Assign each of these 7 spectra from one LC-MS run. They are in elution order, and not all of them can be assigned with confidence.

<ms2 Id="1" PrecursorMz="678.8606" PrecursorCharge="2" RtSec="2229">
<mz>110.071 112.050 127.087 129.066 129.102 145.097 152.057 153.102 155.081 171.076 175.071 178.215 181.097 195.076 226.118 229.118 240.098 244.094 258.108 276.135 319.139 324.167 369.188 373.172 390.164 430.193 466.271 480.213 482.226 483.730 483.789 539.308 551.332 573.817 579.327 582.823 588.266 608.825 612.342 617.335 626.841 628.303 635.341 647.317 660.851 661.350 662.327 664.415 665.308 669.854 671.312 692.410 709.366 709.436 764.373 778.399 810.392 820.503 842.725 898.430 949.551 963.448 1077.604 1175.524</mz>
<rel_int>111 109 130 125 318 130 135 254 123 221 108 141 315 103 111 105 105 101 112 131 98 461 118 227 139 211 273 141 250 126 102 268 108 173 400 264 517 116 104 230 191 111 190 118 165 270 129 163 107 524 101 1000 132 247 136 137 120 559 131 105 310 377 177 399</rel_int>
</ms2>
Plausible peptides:
* [Gln->pyro-Glu]-QTRPILKEQSSS (98%)
Cleavages seen: 7 of 11
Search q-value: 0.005
Assignments:
665.308	y6
778.399	y7
369.188	b3
579.327	b5
692.410	b6
820.503	b7
949.551	b8
1077.604	b9
539.308	b9 2+
582.823	b10 2+
175.071	y2-H2O
390.164	y4-H2O
195.076	b2-H2O
466.271	b8-H2O 2+
573.817	b10-H2O 2+
617.335	b11-H2O 2+
551.332	a5
664.415	a6
669.854	parent-H2O 2+

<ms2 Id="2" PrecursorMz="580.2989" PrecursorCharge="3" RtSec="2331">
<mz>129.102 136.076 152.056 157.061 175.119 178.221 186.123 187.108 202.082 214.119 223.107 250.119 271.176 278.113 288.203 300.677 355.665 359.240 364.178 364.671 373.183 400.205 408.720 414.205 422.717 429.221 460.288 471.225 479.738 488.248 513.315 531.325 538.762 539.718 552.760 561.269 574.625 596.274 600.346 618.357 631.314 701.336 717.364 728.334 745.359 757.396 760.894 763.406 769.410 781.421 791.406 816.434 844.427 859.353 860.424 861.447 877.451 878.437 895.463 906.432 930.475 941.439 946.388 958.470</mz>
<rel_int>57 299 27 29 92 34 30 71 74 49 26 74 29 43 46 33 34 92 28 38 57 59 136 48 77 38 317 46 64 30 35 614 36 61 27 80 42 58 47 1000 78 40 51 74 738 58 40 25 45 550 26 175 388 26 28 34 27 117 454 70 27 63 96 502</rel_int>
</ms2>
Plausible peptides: unassigned

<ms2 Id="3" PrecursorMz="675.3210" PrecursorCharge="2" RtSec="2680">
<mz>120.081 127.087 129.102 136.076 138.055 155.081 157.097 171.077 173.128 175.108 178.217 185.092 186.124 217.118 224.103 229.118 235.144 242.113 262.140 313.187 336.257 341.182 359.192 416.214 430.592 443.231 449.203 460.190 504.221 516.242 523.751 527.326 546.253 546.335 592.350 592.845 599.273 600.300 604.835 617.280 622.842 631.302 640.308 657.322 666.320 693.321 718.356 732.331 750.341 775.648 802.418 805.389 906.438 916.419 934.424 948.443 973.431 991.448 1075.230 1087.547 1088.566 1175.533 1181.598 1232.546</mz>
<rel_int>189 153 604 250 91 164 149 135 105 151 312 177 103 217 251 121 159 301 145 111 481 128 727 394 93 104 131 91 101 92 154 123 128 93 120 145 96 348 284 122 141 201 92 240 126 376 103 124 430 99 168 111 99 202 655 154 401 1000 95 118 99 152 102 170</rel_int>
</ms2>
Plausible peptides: none found

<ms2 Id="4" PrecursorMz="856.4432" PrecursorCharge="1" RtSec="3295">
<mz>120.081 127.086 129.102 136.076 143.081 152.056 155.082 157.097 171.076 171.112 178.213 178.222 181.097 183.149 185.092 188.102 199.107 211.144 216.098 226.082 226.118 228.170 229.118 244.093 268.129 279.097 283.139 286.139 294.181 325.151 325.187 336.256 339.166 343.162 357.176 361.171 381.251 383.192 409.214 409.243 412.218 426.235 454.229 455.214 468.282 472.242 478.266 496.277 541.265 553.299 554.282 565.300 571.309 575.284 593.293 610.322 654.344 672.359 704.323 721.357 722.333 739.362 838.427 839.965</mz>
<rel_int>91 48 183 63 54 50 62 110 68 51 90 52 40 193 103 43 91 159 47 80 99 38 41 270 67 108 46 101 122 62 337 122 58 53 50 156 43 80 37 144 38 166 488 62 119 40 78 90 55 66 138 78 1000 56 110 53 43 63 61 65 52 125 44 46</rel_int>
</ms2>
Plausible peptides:
* SPTPLNEV (95%)
Cleavages seen: 6 of 7
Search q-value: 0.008
Assignments:
361.171	y3
571.309	y5
672.359	y6
185.092	b2
286.139	b3
383.192	b4
496.277	b5
610.322	b6
739.362	b7
229.118	y2-H2O
343.162	y3-H2O
553.299	y5-H2O
554.282	y5-NH3
654.344	y6-H2O
478.266	b5-H2O
593.293	b6-NH3
721.357	b7-H2O
722.333	b7-NH3
157.097	a2
468.282	a5
838.427	parent-H2O
325.187	int. PLN
339.166	int. LNE-H2O
357.176	int. LNE
409.243	int. PTPL
426.235	int. TPLN
454.229	int. PLNE

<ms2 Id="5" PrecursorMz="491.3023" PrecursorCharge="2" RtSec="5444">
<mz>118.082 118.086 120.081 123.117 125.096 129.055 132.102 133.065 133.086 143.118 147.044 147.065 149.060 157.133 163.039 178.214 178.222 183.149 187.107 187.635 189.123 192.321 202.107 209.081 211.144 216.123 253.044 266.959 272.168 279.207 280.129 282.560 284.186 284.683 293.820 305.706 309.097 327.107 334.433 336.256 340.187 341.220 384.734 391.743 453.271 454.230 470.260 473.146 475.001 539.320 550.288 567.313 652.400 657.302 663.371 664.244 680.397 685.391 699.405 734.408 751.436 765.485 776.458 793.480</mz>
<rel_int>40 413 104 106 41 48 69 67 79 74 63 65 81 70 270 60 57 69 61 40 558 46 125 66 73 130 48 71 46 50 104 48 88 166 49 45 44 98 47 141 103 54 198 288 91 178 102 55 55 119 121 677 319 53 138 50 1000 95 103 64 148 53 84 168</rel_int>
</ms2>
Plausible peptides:
* IPIENILAV (95%)
Cleavages seen: 6 of 8
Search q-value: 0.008
Assignments:
118.086	y1
189.123	y2
211.144	b2
453.271	b4
567.313	b5
680.397	b6
793.480	b7
550.288	b5-NH3
663.371	b6-NH3
776.458	b7-NH3
183.149	a2
539.320	a5
652.400	a6
765.485	a7
340.187	int. PIE
341.220	int. NIL
454.230	int. PIEN
470.260	int. IENI

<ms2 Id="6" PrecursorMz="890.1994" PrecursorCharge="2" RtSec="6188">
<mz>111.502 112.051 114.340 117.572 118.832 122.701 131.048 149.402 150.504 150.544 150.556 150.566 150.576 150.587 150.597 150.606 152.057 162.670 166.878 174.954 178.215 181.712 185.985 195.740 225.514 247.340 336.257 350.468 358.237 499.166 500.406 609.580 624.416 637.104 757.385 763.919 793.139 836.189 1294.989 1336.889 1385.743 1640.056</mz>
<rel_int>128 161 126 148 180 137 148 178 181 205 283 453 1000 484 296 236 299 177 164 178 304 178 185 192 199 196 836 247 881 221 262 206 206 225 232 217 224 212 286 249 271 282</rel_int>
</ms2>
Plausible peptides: unassigned

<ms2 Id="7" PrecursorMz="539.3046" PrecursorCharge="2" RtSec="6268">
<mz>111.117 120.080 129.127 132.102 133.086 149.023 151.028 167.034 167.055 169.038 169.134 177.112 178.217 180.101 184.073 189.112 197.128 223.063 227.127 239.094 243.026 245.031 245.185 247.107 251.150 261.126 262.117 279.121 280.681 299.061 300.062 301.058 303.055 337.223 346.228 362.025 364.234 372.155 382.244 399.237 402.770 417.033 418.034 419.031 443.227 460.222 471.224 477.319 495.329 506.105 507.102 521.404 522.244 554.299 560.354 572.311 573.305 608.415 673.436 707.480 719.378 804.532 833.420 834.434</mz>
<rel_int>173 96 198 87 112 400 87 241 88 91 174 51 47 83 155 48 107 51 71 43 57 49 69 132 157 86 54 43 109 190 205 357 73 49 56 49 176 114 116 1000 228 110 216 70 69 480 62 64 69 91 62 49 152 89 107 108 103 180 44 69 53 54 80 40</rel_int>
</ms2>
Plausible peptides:
* IM[Oxidation]PTIFNLI (80%)
Assignments:
132.102	y1
245.185	y2
261.126	b2
572.311	b5
719.378	b6
833.420	b7
197.128	b2-CH4SO
554.299	b5-H2O
120.080	imm(F)

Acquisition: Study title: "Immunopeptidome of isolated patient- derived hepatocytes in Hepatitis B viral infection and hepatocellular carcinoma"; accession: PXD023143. Sample source (organism): Homo sapiens. Experimental condition: extract: HLA-I bound peptides (immunoprecipitation). These peptides were analyzed without prior protease digestion. Acquired on Orbitrap Fusion Lumos with HCD.